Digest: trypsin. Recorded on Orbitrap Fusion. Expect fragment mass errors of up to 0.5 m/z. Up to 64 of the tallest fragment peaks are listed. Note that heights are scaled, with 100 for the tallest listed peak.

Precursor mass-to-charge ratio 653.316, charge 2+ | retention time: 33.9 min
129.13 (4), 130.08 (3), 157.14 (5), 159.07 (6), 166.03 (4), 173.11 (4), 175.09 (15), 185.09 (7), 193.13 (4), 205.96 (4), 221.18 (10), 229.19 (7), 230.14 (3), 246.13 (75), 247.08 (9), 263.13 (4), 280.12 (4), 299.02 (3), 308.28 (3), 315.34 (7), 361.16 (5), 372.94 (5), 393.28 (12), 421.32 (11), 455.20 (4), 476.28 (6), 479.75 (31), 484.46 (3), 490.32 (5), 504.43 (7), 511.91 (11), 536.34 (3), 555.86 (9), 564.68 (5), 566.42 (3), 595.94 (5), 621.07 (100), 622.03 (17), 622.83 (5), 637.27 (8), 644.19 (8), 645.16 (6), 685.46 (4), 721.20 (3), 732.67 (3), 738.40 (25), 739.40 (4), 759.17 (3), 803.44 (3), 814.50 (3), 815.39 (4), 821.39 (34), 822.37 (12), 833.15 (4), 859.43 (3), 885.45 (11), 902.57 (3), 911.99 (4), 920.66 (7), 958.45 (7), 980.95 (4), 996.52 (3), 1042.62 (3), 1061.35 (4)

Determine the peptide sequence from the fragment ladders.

Since the precursor at m/z 653.316 has charge 2+, its neutral mass is 1304.617 Da.

y series (read from the C-terminus; start 19.018, water plus a proton):
y1 175.09: +156.07 = R
y2 246.13: +71.04 = A
y3 361.16: +115.03 = D
y4 490.32: +129.16 = E
y5 637.27: +146.95 = F
y6 738.40: +101.13 = T
y7 885.45: +147.05 = a mass that would fit F, or M(+15.99)
MH+ exceeds the last y ion by 420.17, corresponding to an unassigned stretch

Putting the steps together: [420.17 Da][147.05 Da]TFEDAR. This is not a full sequence.

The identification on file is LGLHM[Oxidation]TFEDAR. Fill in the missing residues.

Gap 420.17 -> LGLH (420.249)
Gap 147.05 -> M[Oxidation] (147.035)
The whole peptide comes to 1304.618 Da, against 1304.617 measured.

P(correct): 0.99
Assigned peaks:
  157.14 y1-H2O
  175.09 y1
  229.19 y2-NH3
  246.13 y2
  361.16 y3
  393.28 a4
  421.32 b4
  490.32 y4
  511.91 y8 2+
  637.27 y5
  738.40 y6
  739.40 y6 iso1
  885.45 y7